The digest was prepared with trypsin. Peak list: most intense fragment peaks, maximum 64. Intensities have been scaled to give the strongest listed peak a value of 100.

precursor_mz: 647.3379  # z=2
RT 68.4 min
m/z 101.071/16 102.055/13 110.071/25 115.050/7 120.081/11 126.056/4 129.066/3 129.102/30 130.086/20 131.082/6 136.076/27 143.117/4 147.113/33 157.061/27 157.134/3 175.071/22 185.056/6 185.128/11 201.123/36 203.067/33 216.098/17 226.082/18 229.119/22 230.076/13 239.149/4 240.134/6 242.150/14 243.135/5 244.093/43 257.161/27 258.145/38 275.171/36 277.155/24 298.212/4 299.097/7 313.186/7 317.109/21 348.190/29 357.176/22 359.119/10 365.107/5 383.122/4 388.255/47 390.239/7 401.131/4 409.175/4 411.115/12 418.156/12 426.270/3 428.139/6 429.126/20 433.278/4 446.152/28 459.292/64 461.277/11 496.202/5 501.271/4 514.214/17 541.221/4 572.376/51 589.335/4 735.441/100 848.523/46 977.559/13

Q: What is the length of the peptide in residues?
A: Residue count: 11.

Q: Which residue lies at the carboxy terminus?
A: Lysine (K).

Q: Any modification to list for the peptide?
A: No, nothing to report.

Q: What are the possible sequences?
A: SDNELYLALQK - 0.99

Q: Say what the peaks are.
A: y_1 at 147.113 | y_2 at 275.171 | y_3 at 388.255 | y_4 at 459.292 | y_5 at 572.376 | y_6 at 735.441 | y_7 at 848.523 | y_8 at 977.559 | b_2 at 203.067 | b_3 at 317.109 | b_4 at 446.152 | y_1-18 at 129.102 | y_1-17 at 130.086 | y_2-18 at 257.161 | y_2-17 at 258.145 | b_2-18 at 185.056 | b_3-18 at 299.097 | b_4-18 at 428.139 | b_4-17 at 429.126 | b_5-18 at 541.221 | a_2 at 175.071 | a_4 at 418.156 | int. LA-28 at 157.134 | int. LA at 185.128 | int. NE-28 at 216.098 | int. NE-18 at 226.082 | int. DN at 230.076 | int. LQ at 242.150 | int. EL at 243.135 | int. NE at 244.093 | int. LY at 277.155 | int. LAL at 298.212 | int. ALQ at 313.186 | int. YLA at 348.190 | int. NEL at 357.176 | int. DNE at 359.119 | int. LYL at 390.239 | int. LALQ at 426.270 | int. LYLA at 461.277 | immonium Q at 101.071 | immonium E at 102.055 | immonium Y at 136.076

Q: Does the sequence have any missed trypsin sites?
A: There are none.

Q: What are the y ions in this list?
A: y1, y2, y3, y4, y5, y6, y7 and y8.

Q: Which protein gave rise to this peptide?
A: Oxygen-independent coproporphyrinogen III oxidase (hemN, O25376, Helicobacter pylori), residues 295 to 305.

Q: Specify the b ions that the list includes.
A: b2, b3 and b4.